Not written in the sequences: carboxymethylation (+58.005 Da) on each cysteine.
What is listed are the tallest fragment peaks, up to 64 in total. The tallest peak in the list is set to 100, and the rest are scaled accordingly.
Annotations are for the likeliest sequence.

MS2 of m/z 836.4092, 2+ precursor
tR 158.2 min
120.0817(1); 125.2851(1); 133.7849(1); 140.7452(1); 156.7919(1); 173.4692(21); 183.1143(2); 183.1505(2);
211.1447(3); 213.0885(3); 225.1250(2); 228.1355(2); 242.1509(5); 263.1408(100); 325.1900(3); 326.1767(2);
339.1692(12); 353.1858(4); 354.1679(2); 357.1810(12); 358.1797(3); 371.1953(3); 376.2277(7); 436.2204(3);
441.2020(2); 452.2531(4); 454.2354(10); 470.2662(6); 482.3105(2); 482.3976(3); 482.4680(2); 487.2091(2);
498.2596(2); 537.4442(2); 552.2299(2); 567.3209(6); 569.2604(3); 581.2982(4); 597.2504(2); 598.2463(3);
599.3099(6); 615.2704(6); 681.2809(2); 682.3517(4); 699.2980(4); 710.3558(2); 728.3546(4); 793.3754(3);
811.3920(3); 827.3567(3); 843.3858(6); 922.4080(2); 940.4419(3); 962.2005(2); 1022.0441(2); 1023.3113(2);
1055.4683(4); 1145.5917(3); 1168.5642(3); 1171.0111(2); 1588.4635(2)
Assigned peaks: y2 +PF (263.14), y3 +L (376.23), b3 +EVQ (357.18), b4 +L (470.27), b5 +E (599.31), b6 +E (728.35), b7 +D (843.39), b8 +P (940.44), b9 +D (1055.47), b3-H2O (339.17), b4-H2O (452.25), b5-H2O (581.30), int LP-CO (183.15), int LP (211.14), int DP (213.09), int VQ (228.14), int QL (242.15), int PDL (326.18), int QLE-H2O (353.19), int QLE (371.20), int DPDL (441.20), int PDLQ (454.24), int LEED (487.21), int PDLQL (567.32), imm(F) (120.08)
Putative peptide: EVQLEEDPDLQLPF
Est. probability: 99%
Mods: none
Explained intensity: 66%
Bond coverage: 9 of 13
Source protein: Afadin (AFDN, P55196)
Protein's organism: Homo sapiens

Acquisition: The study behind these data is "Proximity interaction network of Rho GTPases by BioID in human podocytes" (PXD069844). Organism: Homo sapiens. Sample details: material: immortalized podocytes, streptavidin pulldown; treatment: BioID bait Rac1; genotype: wild type. Digestion protease: trypsin. Note that the instrument was Orbitrap Fusion.